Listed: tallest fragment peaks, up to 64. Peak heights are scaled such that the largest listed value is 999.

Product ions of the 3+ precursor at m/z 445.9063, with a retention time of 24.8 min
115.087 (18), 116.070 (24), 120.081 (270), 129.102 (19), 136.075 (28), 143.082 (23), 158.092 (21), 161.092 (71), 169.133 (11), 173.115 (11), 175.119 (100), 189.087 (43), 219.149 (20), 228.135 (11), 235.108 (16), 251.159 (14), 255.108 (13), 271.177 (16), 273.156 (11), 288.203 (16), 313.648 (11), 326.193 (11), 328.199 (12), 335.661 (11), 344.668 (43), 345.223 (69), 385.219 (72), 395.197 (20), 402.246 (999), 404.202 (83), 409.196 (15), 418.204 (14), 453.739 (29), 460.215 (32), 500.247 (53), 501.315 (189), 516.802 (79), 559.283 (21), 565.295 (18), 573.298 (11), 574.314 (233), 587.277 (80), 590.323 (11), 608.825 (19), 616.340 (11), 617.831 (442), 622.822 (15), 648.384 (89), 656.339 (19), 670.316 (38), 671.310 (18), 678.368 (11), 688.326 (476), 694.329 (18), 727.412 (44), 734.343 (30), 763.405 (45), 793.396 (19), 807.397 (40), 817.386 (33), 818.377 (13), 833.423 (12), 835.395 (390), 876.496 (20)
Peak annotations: 175.119 = y1 +R, 288.203 = y2 +I, 345.223 = y3 +G, 173.115 = y3^2+, 402.246 = y4 +G, 501.315 = y5 +V, 251.159 = y5^2+, 648.384 = y6 +F, 763.405 = y7 +D, 876.496 = y8 +I, 516.802 = y9^2+ +R, 574.314 = y10^2+ +D, 617.831 = y11^2+ +S, 189.087 = b2 +TS, 460.215 = b4 +DR, 573.298 = b5 +I, 688.326 = b6 +D, 344.668 = b6^2+, 835.395 = b7 +F, 418.204 = b7^2+, 158.092 = y1-NH3, 271.177 = y2-NH3, 328.199 = y3-NH3, 385.219 = y4-NH3, 608.825 = y11-H2O^2+, 670.316 = b6-H2O, 335.661 = b6-H2O^2+, 817.386 = b7-H2O, 409.196 = b7-H2O^2+, 161.092 = a2, 807.397 = a7, 228.135 = GGI internal, 500.247 = DRID internal, 120.081 = imm. F
Best match: TSDRIDFVGGIR, 99%
Modified residues: none
Elemental formula: C57H94N18O19
Explained intensity: 86%
Bonds covered: 11 of 11
Protein: DUF1015 domain-containing protein (Amuc_0704, B2UQ06)
Protein positions: 347-358
Order taken from the database: none

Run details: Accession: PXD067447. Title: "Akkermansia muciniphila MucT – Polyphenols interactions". Taxon: Akkermansia muciniphila ATCC BAA-835. Recorded for this sample: strain: MucT (ATCC BAA-835); material: cells; medium: basal medium; treatment: vehicle control; time: 21 h. The proteins underwent trypsin digestion. Instrument and fragmentation method: Orbitrap Exploris 480, HCD.